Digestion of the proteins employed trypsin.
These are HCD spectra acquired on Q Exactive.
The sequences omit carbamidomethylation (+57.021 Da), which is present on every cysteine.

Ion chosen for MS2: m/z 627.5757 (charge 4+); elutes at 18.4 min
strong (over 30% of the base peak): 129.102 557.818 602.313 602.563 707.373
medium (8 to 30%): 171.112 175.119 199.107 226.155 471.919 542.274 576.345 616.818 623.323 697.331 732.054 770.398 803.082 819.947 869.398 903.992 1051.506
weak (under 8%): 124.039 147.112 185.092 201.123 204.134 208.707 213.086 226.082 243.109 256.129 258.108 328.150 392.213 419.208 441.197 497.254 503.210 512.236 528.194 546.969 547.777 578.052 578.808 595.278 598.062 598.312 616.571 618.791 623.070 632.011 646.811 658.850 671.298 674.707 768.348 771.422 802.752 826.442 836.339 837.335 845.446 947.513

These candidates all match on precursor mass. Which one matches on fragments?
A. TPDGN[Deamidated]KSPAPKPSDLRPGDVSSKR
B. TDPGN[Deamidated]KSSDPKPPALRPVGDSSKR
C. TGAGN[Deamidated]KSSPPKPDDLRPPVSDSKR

Choose A, TPDGN[Deamidated]KSPAPKPSDLRPGDVSSKR. Number of matched b and y ions: 21 for A, 10 for B and 2 for C.

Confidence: 95%
Annotation: {"y_1": 175.12, "y_5": 576.35, "y_8": 845.45, "y_10^2+": 557.82, "y_12^2+": 658.85, "y_13^2+": 707.37, "y_13^3+": 471.92, "y_14^2+": 771.42, "y_15^2+": 819.95, "y_15^3+": 546.97, "y_17^2+": 903.99, "y_18^2+": 947.51, "y_18^3+": 632.01, "y_19^3+": 674.71, "y_21^3+": 732.05, "y_22^3+": 770.40, "y_22^4+": 578.05, "y_23^3+": 802.75, "y_23^4+": 602.31, "b_2": 199.11, "b_9": 869.40, "b_11^2+": 547.78, "b_14^2+": 697.33, "a_2": 171.11, "parent-18^4+": 623.07, "parent-17^4+": 623.32, "internal-SP": 185.09, "internal-PD": 213.09, "internal-PK": 226.16, "internal-SPA": 256.13, "y_23^4+ 13C": 602.56, "y_23^3+ 13C": 803.08}